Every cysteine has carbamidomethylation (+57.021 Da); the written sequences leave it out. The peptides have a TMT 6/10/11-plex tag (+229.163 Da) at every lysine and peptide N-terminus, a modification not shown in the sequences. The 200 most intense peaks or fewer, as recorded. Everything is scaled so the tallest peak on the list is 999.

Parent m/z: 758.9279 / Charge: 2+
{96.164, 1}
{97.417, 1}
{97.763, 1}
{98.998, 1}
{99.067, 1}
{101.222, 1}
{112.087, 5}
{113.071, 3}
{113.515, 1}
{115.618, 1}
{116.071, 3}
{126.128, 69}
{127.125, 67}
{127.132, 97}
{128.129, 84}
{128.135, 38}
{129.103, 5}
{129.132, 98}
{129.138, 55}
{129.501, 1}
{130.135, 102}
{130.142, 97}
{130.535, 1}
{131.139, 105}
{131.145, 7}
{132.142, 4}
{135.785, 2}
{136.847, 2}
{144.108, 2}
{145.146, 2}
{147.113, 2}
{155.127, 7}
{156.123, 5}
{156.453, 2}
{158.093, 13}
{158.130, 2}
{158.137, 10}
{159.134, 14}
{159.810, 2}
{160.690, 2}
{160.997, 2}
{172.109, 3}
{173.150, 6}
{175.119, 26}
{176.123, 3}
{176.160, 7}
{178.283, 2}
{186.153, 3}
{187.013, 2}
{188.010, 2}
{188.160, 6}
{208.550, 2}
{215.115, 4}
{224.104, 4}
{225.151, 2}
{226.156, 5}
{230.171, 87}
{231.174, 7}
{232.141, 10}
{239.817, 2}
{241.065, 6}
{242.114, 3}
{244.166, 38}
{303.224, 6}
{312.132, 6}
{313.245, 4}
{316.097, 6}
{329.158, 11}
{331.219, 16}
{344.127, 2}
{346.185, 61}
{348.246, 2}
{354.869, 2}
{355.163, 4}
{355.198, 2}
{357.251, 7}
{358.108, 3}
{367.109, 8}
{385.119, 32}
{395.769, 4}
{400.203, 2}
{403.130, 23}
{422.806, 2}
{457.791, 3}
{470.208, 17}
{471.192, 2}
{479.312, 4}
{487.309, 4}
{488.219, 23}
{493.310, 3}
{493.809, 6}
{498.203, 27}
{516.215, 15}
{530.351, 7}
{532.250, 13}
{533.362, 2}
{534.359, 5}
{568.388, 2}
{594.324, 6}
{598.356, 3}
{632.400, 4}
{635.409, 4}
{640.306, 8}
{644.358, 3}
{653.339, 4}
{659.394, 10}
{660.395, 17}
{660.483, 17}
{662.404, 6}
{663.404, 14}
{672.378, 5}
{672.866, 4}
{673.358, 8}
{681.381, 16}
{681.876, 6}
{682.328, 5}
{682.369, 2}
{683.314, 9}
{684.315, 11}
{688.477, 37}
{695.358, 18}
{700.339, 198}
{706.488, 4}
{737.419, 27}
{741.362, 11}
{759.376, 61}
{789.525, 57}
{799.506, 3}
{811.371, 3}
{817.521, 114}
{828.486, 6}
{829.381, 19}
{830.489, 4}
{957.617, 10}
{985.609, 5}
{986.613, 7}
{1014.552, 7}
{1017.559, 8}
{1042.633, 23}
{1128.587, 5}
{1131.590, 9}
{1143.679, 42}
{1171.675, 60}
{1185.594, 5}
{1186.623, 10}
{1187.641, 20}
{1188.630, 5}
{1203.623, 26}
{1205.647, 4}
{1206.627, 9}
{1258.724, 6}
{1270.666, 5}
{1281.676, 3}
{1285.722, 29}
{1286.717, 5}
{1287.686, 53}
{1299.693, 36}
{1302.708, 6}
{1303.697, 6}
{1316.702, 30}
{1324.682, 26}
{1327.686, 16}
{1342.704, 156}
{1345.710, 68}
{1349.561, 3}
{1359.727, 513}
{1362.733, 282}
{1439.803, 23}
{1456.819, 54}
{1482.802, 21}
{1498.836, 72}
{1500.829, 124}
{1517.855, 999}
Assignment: TKEPAGENGR
Estimated probability: 99%
Mods: only the fixed ones
Formula: C58[13C]8H111N17[15N]2O21
Calculated mass: 1515.8411 Da
Error: +0.1 ppm
Intensity explained: 35%
Observed mass: 1515.841 Da
Order not shown by the fragments: P4-A5
Fragment assignments: imm R-NH3 = 112.087, reporter = 126.128, reporter = 127.125, reporter = 127.132, reporter = 128.129, reporter = 128.135, reporter = 129.132, reporter = 129.138, reporter = 130.135, reporter = 130.142, reporter = 131.139, reporter = 131.145, reporter 13C = 132.142, y1-NH3 = 158.093, y1 = 175.119, y1 13C = 176.123, y2-NH3 = 215.115, cleaved tag = 230.171, cleaved tag 13C = 231.174, y2 = 232.141, a1 = 303.224, y3-NH3 = 329.158, b1 = 331.219, y3 = 346.185, b5^2 = 493.310, y5 = 532.250, a2 = 660.483, y7-H2O = 682.328, y7-NH3 = 683.314, b2 = 688.477, y7 = 700.339, a3 = 789.525, b3-H2O = 799.506, y8-H2O = 811.371, b3 = 817.521, y8 = 829.381, a5 = 957.617, b5 = 985.609, b6 = 1042.633, a7 = 1143.679, b7 = 1171.675, b8 = 1285.722, b8 13C = 1286.717

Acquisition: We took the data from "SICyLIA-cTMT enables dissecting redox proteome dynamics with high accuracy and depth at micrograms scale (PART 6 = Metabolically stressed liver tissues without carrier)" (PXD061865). The sample derives from Mus musculus. Sample details: strain: C57BL/6J background; material: liver; tmt channels: wild type and ob/ob mouse livers. Enzymatic digestion was performed using trypsin. Instrument = Orbitrap Fusion Lumos. Fragment peaks have been charge-reduced to 1+ wherever their charge could be determined.